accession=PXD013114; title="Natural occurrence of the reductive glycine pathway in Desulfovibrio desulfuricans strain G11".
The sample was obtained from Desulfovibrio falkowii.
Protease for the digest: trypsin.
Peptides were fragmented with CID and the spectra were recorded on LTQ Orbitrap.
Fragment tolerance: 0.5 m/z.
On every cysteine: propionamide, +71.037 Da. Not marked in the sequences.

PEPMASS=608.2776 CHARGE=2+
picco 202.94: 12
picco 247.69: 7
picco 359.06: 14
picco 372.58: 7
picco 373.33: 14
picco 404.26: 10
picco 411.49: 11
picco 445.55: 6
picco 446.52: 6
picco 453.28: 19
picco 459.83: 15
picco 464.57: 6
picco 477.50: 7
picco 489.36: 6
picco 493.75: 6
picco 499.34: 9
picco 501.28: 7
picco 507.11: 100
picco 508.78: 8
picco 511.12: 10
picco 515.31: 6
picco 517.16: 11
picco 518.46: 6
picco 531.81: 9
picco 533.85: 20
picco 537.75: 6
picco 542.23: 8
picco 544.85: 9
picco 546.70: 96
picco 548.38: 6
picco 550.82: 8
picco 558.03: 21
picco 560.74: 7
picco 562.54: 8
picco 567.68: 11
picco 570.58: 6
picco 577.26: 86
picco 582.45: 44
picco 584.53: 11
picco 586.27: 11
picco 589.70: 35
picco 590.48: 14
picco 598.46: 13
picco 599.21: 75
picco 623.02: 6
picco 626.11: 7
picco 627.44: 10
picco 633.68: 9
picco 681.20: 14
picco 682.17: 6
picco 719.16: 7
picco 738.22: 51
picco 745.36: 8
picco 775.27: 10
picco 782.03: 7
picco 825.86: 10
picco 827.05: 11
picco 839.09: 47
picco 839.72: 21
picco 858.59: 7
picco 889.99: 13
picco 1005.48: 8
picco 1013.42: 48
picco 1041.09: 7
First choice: TTCTGVEMFR
Confidence: high, 99%
Alternatives: none
Modifications: only the fixed ones | Chemical formula: C50H82N14O17S2 | Monoisotopic mass: 1214.5424 Da | Error: -1.4 ppm | Bond coverage: 7 of 9 | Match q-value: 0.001 | From protein: Elongation factor Tu (tuf, A0ABQ0E6E8) | Stretches of unproven order: M8-R10
Peak identities:
picco 202.94: 12 = b2
picco 247.69: 7 = unassigned
picco 359.06: 14 = b3-H2O
picco 372.58: 7 = unassigned
picco 373.33: 14 = unassigned
picco 404.26: 10 = unassigned
picco 411.49: 11 = unassigned
picco 445.55: 6 = unassigned
picco 446.52: 6 = unassigned
picco 453.28: 19 = y3
picco 459.83: 15 = unassigned
picco 464.57: 6 = unassigned
picco 477.50: 7 = unassigned
picco 489.36: 6 = unassigned
picco 493.75: 6 = unassigned
picco 499.34: 9 = unassigned
picco 501.28: 7 = unassigned
picco 507.11: 100 = y8 2+
picco 508.78: 8 = unassigned
picco 511.12: 10 = unassigned
picco 515.31: 6 = unassigned
picco 517.16: 11 = b5-H2O
picco 518.46: 6 = unassigned
picco 531.81: 9 = unassigned
picco 533.85: 20 = unassigned
picco 537.75: 6 = unassigned
picco 542.23: 8 = unassigned
picco 544.85: 9 = unassigned
picco 546.70: 96 = unassigned
picco 548.38: 6 = unassigned
picco 550.82: 8 = unassigned
picco 558.03: 21 = y9 2+
picco 560.74: 7 = unassigned
picco 562.54: 8 = unassigned
picco 567.68: 11 = unassigned
picco 570.58: 6 = unassigned
picco 577.26: 86 = unassigned
picco 582.45: 44 = y4
picco 584.53: 11 = unassigned
picco 586.27: 11 = unassigned
picco 589.70: 35 = unassigned
picco 590.48: 14 = unassigned
picco 598.46: 13 = unassigned
picco 599.21: 75 = p-H2O 2+
picco 623.02: 6 = unassigned
picco 626.11: 7 = unassigned
picco 627.44: 10 = unassigned
picco 633.68: 9 = unassigned
picco 681.20: 14 = y5
picco 682.17: 6 = y5 iso1
picco 719.16: 7 = unassigned
picco 738.22: 51 = y6
picco 745.36: 8 = b7-H2O
picco 775.27: 10 = unassigned
picco 782.03: 7 = unassigned
picco 825.86: 10 = unassigned
picco 827.05: 11 = unassigned
picco 839.09: 47 = y7
picco 839.72: 21 = unassigned
picco 858.59: 7 = unassigned
picco 889.99: 13 = unassigned
picco 1005.48: 8 = unassigned
picco 1013.42: 48 = y8
picco 1041.09: 7 = unassigned